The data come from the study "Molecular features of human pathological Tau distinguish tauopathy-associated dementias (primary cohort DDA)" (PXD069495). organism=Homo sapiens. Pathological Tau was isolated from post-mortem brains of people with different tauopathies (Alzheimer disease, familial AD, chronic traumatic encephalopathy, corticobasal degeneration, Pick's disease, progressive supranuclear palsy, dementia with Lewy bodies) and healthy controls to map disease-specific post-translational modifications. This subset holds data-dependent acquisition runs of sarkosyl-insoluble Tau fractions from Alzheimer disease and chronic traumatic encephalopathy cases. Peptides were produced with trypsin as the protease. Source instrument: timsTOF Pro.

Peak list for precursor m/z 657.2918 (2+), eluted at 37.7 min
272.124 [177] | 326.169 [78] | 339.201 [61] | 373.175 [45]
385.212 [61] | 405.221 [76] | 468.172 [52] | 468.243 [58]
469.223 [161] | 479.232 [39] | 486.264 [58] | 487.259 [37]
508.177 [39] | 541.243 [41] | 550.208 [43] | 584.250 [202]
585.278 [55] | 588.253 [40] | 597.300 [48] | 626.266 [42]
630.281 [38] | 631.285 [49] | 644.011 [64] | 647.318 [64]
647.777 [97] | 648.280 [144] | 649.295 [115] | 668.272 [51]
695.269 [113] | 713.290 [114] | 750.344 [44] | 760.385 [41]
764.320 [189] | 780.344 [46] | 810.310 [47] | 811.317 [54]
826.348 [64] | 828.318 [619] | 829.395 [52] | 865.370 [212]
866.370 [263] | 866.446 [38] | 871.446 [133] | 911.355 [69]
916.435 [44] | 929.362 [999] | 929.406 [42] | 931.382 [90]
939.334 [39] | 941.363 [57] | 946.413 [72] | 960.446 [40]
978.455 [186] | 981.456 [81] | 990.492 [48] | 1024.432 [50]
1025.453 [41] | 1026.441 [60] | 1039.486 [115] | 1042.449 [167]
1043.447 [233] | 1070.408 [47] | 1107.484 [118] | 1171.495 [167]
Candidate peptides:
1. AAELTDEDFM[Oxidation]R | high, 99%
PTMs: oxidation on M10; Chemical formula: C54H84N14O22S; Theoretical neutral mass: 1312.5605 Da; Precursor error: +6.5 ppm; Cleavages seen: 7 of 10; Organism: Homo sapiens; Observed mass: 1312.569 Da; Stretches of unproven order: F9-R11
Interpreted peaks: {"929.362": "y7", "828.318": "y6", "865.370": "y7-CH4SO", "584.250": "y4", "764.320": "y6-CH4SO", "978.455": "y8-CH4SO", "272.124": "b3", "1171.495": "y9", "1042.449": "y8", "469.223": "y3", "648.280": "p-H2O++", "649.295": "y5-CH4SO", "713.290": "y5", "405.221": "y3-CH4SO", "911.355": "y7-H2O", "385.212": "b4", "468.243": "b5-H2O", "1024.432": "y8-H2O", "810.310": "y6-H2O"}